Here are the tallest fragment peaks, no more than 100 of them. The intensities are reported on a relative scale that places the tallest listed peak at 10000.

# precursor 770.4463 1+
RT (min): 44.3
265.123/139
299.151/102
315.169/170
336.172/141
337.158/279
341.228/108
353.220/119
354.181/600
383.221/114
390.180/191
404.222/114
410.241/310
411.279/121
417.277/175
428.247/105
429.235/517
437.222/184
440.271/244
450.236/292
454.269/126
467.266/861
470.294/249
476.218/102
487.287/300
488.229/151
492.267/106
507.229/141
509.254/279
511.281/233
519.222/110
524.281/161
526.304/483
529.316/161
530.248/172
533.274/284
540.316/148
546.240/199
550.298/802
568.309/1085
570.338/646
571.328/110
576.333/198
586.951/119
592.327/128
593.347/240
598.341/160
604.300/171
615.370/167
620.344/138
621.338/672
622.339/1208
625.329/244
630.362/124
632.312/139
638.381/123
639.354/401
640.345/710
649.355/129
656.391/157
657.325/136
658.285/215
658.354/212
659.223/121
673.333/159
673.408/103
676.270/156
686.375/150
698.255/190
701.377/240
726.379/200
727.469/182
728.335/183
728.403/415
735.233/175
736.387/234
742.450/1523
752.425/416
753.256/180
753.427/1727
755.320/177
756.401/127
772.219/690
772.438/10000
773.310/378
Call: NPAALTAL (99%)
Mods: none | Chemical formula: C34H59N9O11 | Monoisotopic mass: 769.4334 Da | Error: +7.3 ppm | Share of listed intensity explained: 28% | Cleavages seen: 5 of 7 | Observed mass: 769.439 Da | Residues the ladder does not order: P2-A4
Ion assignments:
m/z 417.277: y4
m/z 656.391: y7
m/z 354.181: b4
m/z 467.266: b5
m/z 568.309: b6
m/z 639.354: b7
m/z 470.294: y5-H2O
m/z 638.381: y7-H2O
m/z 336.172: b4-H2O
m/z 337.158: b4-NH3
m/z 450.236: b5-NH3
m/z 550.298: b6-H2O
m/z 621.338: b7-H2O
m/z 622.339: b7-NH3
m/z 540.316: a6
m/z 752.425: prec-H2O
m/z 753.427: prec-NH3
m/z 353.220: PAAL internal
m/z 454.269: PAALT internal

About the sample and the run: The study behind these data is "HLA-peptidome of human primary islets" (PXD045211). Material from Homo sapiens was analysed. Sample details: material: pancreatic islets; clinical group: non-diabetic donor; treatment: none (untreated); extract: HLA class I-bound peptides (W6/32 immunoprecipitation). Which protease was used? None; the peptides were measured undigested. The instrument used was timsTOF SCP.